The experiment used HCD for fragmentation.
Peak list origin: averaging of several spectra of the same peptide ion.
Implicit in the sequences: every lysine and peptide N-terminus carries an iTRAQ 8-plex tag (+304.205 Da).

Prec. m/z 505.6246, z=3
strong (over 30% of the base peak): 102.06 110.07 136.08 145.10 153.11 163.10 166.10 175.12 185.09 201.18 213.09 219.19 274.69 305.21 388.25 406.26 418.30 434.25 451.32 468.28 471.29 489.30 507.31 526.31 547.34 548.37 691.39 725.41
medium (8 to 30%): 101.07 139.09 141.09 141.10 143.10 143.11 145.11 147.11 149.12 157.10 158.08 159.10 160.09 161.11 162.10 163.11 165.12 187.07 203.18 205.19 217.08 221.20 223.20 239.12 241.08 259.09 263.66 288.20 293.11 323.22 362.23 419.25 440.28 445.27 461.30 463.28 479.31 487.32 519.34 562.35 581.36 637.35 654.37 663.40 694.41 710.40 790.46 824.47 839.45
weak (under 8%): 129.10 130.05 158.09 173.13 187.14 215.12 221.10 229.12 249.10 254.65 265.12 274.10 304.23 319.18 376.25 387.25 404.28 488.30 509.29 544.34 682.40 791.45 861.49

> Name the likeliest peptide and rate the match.
LSGEVAQHTLR [confident]

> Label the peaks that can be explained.
102.06 is E immonium, 110.07 is H immonium, 691.39 is b4, 175.12 is y1, 305.21 is tag ion, 725.41 is y6, 418.30 is b1, 526.31 is y4, 562.35 is b3, 654.37 is y5, 101.07 is Q immonium, 288.20 is y2, 790.46 is b5, 663.40 is a4, 263.66 is y4 2+, 487.32 is b2-H2O, 824.47 is y7, 637.35 is y5-NH3, 158.09 is y1-NH3, 319.18 is y5-NH3 2+, 791.45 is b5 M+1, 544.34 is b3-H2O, 861.49 is b6, 509.29 is y4-NH3, 254.65 is y4-H2O 2+

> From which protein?
GTPase HflX (hflX, P25519), residues 361 to 371.

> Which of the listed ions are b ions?
b1, b3, b4, b5 and b6.